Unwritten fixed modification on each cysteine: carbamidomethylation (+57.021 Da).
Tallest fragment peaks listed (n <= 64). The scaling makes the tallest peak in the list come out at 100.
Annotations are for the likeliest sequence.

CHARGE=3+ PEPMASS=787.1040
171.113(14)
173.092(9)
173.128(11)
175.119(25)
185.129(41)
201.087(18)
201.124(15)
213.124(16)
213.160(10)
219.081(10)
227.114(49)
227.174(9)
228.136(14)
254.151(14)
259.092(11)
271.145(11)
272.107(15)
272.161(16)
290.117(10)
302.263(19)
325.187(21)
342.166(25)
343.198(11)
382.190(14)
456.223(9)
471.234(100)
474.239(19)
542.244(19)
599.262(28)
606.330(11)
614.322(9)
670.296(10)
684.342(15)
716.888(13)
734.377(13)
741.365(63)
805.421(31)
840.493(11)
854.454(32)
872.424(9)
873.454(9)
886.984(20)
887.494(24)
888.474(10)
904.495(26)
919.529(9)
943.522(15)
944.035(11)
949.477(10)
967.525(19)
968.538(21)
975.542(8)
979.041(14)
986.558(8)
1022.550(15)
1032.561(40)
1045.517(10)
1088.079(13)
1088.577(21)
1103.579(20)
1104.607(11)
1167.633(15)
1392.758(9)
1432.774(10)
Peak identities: 185.129 = b2, 227.114 = y2, 228.136 = IGG internal, 254.151 = GVP internal, 272.107 = AMS-H2O internal, 272.161 = SAI internal, 290.117 = AMS internal, 456.223 = b5-H2O, 471.234 = y4, 474.239 = b5, 684.342 = y7, 716.888 = y14 2+, 741.365 = y8, 854.454 = y9, 886.984 = y18 2+, 943.522 = y19 2+, 967.525 = y10, 979.041 = y20 2+, 1088.079 = y22 2+, 1088.577 = y22 2+ M+1, 1167.633 = y12, 1392.758 = b14, 1432.774 = y14
ID: LAMSAIGGLIHQSLLLGGGVPFHA (99%)
PTMs: none
Precursor error: +0.8 ppm
Bond coverage: 12 of 23
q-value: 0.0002
Species: Ectocarpus siliculosus
Neutral mass: 2358.290 Da

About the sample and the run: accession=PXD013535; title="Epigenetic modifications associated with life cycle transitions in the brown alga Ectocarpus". The origin of the sample is Ectocarpus siliculosus. Conditions of this sample: strain: Ec32; material: histones from isolated nuclei; extract: acid-extracted histones, SDS-PAGE gel band, protease digest. Digestion: trypsin. The peptide ions were fragmented by HCD; the mass spectrometer was Q Exactive HF-X.